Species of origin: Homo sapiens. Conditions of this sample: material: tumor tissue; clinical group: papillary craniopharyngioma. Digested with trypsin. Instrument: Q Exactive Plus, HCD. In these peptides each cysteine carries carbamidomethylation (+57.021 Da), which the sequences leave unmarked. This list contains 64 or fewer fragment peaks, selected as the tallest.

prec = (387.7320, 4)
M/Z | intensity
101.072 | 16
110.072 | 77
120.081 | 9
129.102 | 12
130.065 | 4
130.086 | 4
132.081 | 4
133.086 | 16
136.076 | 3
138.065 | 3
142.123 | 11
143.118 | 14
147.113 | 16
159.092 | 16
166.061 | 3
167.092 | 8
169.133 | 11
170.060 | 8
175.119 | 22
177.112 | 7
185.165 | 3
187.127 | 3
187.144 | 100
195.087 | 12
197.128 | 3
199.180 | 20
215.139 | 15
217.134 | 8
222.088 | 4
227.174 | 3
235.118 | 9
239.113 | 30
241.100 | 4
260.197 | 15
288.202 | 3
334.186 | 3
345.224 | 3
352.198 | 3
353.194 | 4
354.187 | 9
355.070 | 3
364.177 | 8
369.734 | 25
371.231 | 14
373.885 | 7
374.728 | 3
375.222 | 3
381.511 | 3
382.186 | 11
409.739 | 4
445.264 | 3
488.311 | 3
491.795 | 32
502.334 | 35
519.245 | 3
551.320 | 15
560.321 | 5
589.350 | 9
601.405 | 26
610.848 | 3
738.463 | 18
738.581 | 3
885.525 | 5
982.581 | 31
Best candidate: TLITHPFHVITLR
Est. probability: 99%
Chemical formula: C73H118N20O17
Calculated monoisotopic mass: 1546.8984 Da
Precursor mass error: +0.3 ppm
Source protein: Mitochondrial carrier homolog 2 (MTCH2, Q9Y6C9)
Observed mass: 1546.899 Da
Peak annotations: a2 (187.144) | imm H (110.072) | y4 (502.334) | y8²⁺ (491.795) | y8 (982.581) | int. TH (239.113) | y5 (601.405) | y6²⁺ (369.734) | y1 (175.119) | int. LI-CO (199.180) | y6 (738.463) | y9-H2O²⁺ (551.320) | b2 (215.139) | int. HPF (382.186) | imm F (120.081) | int. HP (235.118) | y9³⁺ (373.885) | y7 (885.525) | y9²⁺ (560.321) | b2-H2O (197.128) | y10²⁺ (610.848) | int. LI (227.174) | int. ITH (352.198) | int. ITH-H2O (334.186) | int. HPFH (519.245) | y11³⁺ (445.264) | y2 (288.202)